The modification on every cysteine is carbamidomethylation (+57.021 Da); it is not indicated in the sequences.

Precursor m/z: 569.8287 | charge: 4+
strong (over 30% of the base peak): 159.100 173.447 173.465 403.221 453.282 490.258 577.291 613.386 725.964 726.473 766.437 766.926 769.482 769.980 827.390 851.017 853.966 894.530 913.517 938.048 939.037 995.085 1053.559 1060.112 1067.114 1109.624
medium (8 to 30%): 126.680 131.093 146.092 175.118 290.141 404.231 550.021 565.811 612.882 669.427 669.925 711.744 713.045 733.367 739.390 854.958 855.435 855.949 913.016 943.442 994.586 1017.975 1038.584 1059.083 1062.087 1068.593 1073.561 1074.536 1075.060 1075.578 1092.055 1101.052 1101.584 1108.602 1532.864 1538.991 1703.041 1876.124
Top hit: QLPPVPPKPRPLLSYSSLMR (0.99)
Elemental formula: C105H174N28O26S; Calculated monoisotopic mass: 2275.2875 Da; Cleavages seen: 12 of 19; Protein: Voltage-dependent R-type calcium channel subunit alpha-1E (Cacna1e, Q61290); Protein positions: 2118-2137; Neutral mass: 2275.286 Da; Stretches of unproven order: L2-P4, V5-P7, K8-P11
Annotated peaks:
- 159.100: z1
- 1060.112: c19^2
- 769.980: c14^2 M+1
- 769.482: c14^2
- 403.221: z3
- 766.437: z13^2
- 725.964: c13^2
- 490.258: z4
- 913.517: z16^2 M+1
- 894.530: c16^2
- 938.048: c17^2
- 577.291: z5
- 995.085: c18^2 M+1
- 1053.559: z9
- 827.390: z7
- 453.282: c4
- 851.017: c15^2
- 913.016: z16^2
- 175.118: y1
- 290.141: z2
- 994.586: c18^2
- 612.882: c11^2
- 1532.864: z13+1
- 146.092: c1
- 669.925: c12^2 M+1
- 404.231: z3+1
- 669.427: c12^2

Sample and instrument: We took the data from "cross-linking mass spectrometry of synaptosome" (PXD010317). Species of origin: Mus musculus. Sample details: run type: fraction series; strain: C57BL/6; material: hippocampus; extract: synaptosome fraction; treatment: DSSO cross-linking; fraction: SCX fraction 17. Digestion enzyme: trypsin. The peptide ions were fragmented by ETD; the mass spectrometer was LTQ Orbitrap Elite.